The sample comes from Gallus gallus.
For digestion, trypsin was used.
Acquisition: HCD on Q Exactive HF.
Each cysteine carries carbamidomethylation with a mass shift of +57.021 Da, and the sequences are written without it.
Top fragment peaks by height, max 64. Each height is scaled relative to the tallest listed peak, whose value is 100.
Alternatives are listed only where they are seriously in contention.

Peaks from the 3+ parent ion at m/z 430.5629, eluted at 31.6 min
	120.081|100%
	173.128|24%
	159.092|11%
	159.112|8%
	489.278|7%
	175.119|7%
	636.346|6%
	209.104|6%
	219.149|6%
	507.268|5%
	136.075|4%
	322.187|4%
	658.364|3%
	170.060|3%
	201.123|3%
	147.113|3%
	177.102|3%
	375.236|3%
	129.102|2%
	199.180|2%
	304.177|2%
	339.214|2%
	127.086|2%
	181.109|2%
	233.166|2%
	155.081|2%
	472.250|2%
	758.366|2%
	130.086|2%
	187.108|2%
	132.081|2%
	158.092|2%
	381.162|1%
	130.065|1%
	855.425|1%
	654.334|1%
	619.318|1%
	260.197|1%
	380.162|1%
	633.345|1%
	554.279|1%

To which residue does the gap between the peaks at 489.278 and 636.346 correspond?
Between the peaks lies a gap of 147.068, matching phenylalanine (F), for which the residue mass is 147.068.

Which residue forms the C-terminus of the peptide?
Arginine [R].

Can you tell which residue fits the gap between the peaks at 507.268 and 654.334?
The gap comes to 147.066. The residue that fits is phenylalanine (F), residue mass 147.068.

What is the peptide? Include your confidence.
1. HALQGFFNSLR, 0.99

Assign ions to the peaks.
F immonium = 120.081; internal SL-CO = 173.128; y4 = 489.278; y1 = 175.119; y5 = 636.346; b2 = 209.104; b5 = 507.268; b3 = 322.187; internal SL = 201.123; y3 = 375.236; b3-H2O = 304.177; a2 = 181.109; y4-NH3 = 472.250; y1-NH3 = 158.092; b6 = 654.334; y5-NH3 = 619.318